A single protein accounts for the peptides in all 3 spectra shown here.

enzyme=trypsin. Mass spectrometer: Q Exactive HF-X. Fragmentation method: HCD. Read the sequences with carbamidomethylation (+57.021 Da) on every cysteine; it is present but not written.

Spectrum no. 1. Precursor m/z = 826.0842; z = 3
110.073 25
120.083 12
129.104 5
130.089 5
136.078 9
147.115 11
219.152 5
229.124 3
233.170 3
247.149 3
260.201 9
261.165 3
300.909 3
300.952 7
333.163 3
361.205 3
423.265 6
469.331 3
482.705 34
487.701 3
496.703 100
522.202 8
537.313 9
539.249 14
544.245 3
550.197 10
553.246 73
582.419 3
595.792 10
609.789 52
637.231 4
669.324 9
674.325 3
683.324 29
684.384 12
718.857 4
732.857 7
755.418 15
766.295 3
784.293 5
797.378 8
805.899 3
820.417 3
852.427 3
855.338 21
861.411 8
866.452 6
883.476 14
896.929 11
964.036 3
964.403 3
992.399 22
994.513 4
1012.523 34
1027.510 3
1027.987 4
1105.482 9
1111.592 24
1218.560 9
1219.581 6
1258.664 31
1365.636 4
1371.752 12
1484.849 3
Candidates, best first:
1) (-17.03)-QDEGHSFAHLLFVEQAFNYLK (confidence 0.99)
Explained peaks: immonium H at 110.073, immonium F at 120.083, y1-H2O at 129.104, y1-NH3 at 130.089, immonium Y at 136.078, y1 at 147.115, int(FV-CO) at 219.152, int(VE) at 229.124, int(LF-CO) at 233.170, int(FV) at 247.149, y2 at 260.201, int(LF) at 261.165, int(AFN) at 333.163, y3 at 423.265, b9-H2O^2+ at 487.701, b9^2+ at 496.703, a5 at 522.202, y4 at 537.313, b10-H2O^2+ at 544.245, b5 at 550.197, b10^2+ at 553.246, b11^2+ at 609.789, b6 at 637.231, b12-H2O^2+ at 674.325, b12^2+ at 683.324, y5 at 684.384, b13^2+ at 732.857, y6 at 755.418, b7-H2O at 766.295, b7 at 784.293, b14^2+ at 797.378, b8 at 855.338, b15^2+ at 861.411, y7-NH3 at 866.452, y7 at 883.476, b16^2+ at 896.929, a9 at 964.403, b9 at 992.399, y8-H2O at 994.513, y8 at 1012.523, b10 at 1105.482, y9 at 1111.592, b11 at 1218.560, y10 at 1258.664, b12 at 1365.636, y11 at 1371.752, y12 at 1484.849

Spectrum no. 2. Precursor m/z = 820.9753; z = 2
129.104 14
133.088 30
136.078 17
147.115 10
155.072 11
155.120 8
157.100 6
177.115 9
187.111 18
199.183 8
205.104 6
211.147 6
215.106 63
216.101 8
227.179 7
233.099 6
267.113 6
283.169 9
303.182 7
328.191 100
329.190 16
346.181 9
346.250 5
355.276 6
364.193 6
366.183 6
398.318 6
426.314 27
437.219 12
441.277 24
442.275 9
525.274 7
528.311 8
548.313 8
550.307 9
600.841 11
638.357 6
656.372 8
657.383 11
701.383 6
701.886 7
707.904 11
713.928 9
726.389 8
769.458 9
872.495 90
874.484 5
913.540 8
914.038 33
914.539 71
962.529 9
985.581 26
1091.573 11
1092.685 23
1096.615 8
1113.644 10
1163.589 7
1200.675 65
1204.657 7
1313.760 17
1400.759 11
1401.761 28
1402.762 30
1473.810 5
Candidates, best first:
1) DVLISQLPNLSDAKK (confidence 0.99)
Explained peaks: y1-H2O at 129.104, y1 at 147.115, a2 at 187.111, int(LI-CO) at 199.183, int(LP) at 211.147, b2 at 215.106, int(SQ) at 216.101, int(LI) at 227.179, b3 at 328.191, y3 at 346.250, b4 at 441.277, int(LISQ) at 442.275, b5 at 528.311, y5 at 548.313, y11^2+ at 600.841, b6-H2O at 638.357, b6 at 656.372, y12^2+ at 657.383, y13^2+ at 713.928, b7 at 769.458, y8 at 872.495, y9 at 985.581, y10-NH3 at 1096.615, y10 at 1113.644, y11 at 1200.675, y12 at 1313.760

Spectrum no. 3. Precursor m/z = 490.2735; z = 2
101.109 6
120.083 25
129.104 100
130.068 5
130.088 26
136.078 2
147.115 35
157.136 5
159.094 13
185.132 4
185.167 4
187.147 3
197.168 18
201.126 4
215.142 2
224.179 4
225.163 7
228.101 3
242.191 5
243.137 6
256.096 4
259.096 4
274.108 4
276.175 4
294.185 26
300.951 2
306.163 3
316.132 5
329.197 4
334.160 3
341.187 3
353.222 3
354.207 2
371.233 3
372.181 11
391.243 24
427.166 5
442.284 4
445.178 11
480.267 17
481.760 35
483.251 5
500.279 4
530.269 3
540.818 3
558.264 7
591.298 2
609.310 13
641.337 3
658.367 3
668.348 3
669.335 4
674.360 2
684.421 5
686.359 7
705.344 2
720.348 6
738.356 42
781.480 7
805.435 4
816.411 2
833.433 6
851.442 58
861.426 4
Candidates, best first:
1) KLEEWFK (confidence 0.99)
Explained peaks: a1 at 101.109, immonium F at 120.083, y1-H2O at 129.104, y1-NH3 at 130.088, y1 at 147.115, immonium W at 159.094, int(LE-CO) at 215.142, b2-H2O at 224.179, b2-NH3 at 225.163, b2 at 242.191, int(LE) at 243.137, int(EE) at 259.096, y2-H2O at 276.175, y2 at 294.185, int(WF-CO) at 306.163, int(EW) at 316.132, int(WF) at 334.160, b3-H2O at 353.222, b3-NH3 at 354.207, b3 at 371.233, int(LEE) at 372.181, int(EEW-H2O) at 427.166, int(EEW) at 445.178, y3 at 480.267, precursor-NH3^2+ at 481.760, b4-NH3 at 483.251, b4 at 500.279, int(LEEW) at 558.264, y4-H2O at 591.298, y4 at 609.310, a5 at 658.367, b5-H2O at 668.348, b5-NH3 at 669.335, b5 at 686.359, y5-H2O at 720.348, y5 at 738.356, a6 at 805.435, b6-NH3 at 816.411, b6 at 833.433, y6 at 851.442
Looks chimeric with: DGTIAIDPGGKLPGR, 3+, precursor 489.61. Ions: b3 at 274.108, y3 at 329.197, y4 at 442.284, y7 at 684.421, y8 at 781.480

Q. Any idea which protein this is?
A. Class I SAM-dependent methyltransferase (BTBSAS_10280, A0A1D2LXR1, Brochothrix thermosphacta).

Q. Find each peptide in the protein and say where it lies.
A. QDEGHSFAHLLFVEQAFNYLK (214-234), DVLISQLPNLSDAKK (301-315), KLEEWFK (322-328).

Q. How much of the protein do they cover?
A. They account for 43 of the protein's 330 residues (13%).